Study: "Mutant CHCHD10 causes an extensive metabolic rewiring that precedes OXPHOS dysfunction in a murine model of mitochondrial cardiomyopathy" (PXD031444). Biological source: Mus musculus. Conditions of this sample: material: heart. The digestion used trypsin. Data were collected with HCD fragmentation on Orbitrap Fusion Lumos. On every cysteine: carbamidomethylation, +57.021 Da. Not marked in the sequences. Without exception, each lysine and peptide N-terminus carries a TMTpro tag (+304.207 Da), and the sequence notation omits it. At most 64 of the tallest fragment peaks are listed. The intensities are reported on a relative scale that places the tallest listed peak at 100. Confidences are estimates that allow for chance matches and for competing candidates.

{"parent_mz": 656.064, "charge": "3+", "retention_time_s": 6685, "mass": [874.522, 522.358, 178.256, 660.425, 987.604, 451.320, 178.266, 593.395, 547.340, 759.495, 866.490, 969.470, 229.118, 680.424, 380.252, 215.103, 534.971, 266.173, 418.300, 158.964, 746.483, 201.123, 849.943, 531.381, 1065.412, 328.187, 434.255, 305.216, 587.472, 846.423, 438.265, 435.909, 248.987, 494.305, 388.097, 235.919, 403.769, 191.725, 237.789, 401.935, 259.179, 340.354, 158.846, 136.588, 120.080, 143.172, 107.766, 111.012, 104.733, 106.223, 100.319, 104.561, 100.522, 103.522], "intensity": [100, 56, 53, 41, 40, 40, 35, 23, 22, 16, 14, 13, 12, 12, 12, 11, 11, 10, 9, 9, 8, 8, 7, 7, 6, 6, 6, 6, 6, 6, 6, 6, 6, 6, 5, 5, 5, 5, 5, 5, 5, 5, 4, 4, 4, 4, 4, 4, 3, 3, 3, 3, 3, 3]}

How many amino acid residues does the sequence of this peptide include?
Residue count: 13.

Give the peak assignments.
201.12,internal DL-CO
215.10,internal VD
229.12,internal DL
305.22,cleaved tag
328.19,internal LVD
434.26,b1
451.32,y1
522.36,y2
547.34,b2
593.40,y3
660.43,b3
680.42,y4
759.50,b4
866.49,y6
874.52,b5
987.60,b6

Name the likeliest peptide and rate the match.
ELLVDLIDASAAK (almost certain, 99%)

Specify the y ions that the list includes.
y1, y2, y3, y4 and y6.

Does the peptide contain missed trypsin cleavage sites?
None were missed.

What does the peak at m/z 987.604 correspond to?
The signal at m/z 987.604 is annotated b6: the first 6 residues (ELLVDL), charge 1+.